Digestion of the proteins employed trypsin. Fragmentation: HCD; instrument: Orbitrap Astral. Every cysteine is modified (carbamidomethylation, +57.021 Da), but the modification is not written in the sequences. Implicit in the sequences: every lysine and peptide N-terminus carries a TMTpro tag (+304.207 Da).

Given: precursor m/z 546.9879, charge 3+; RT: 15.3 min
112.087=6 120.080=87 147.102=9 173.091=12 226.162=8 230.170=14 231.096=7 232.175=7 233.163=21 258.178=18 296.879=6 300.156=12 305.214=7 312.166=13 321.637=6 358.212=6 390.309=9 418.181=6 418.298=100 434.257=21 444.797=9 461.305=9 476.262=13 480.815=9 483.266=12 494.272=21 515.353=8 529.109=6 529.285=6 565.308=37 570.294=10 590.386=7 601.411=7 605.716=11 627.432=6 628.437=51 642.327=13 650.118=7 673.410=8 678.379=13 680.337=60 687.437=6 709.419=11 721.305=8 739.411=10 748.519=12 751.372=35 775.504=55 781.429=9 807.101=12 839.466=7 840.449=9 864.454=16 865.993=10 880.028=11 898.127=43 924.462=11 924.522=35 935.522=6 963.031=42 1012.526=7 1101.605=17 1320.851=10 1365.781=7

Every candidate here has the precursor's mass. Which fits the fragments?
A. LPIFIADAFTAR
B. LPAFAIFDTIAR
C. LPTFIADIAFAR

A, i.e. LPIFIADAFTAR. Matching the b and y ions to the spectrum gives 9 for A, 2 for B and 2 for C.

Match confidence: 99%
Labelled peaks: {"112.087": "immonium R-NH3", "120.080": "immonium F", "173.091": "internal TA", "300.156": "internal IAD", "305.214": "whole tag", "358.212": "internal PIF", "390.309": "a1", "418.298": "b1", "476.262": "y4-H2O", "494.272": "y4", "515.353": "b2", "565.308": "y5", "628.437": "b3", "680.337": "y6", "751.372": "y7", "775.504": "b4", "864.454": "y8"}